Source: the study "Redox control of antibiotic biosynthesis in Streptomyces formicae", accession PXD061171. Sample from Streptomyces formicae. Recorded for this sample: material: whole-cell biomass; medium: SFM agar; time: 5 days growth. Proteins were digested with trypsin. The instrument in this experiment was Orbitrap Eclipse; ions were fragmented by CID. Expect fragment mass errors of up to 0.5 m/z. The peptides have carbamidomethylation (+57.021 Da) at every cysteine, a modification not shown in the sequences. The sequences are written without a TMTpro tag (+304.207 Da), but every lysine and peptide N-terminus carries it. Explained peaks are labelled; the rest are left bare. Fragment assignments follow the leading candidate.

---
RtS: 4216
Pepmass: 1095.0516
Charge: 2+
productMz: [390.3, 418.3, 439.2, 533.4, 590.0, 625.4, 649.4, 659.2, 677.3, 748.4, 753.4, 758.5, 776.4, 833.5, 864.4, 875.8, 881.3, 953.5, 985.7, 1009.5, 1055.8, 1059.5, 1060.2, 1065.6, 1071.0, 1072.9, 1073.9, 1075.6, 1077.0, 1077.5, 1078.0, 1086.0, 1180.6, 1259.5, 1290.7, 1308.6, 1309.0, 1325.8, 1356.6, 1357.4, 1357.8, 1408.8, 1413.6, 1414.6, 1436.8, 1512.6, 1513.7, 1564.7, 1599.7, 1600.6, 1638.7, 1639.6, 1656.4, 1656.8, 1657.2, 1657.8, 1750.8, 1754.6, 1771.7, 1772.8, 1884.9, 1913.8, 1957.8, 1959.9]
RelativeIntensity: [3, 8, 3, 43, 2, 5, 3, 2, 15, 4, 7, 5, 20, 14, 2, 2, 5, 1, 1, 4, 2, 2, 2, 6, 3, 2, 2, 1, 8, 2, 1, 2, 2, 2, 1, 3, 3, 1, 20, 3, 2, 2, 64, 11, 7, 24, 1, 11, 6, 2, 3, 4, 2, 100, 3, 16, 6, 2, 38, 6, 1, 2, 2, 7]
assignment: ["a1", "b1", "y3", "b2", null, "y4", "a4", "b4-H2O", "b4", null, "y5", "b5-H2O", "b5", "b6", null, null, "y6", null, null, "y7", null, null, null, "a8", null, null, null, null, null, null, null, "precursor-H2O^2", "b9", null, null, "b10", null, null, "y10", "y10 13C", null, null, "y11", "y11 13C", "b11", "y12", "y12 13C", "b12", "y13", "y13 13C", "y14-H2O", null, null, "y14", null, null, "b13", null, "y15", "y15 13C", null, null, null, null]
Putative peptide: IDGSVGPYSQQQWYTR
Conf.: 0.99
Modifications: only the fixed ones; Chemical formula: C92[13C]7H146N24[15N]2O30; Error: +0.6 ppm; Cleavages seen: 11 of 15; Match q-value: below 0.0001; From protein: Putative secreted protein (KY5_0172, A0A291Q0G6); Protein's organism: Streptomyces formicae; Order not shown by the fragments: P7-S9, Y14-R16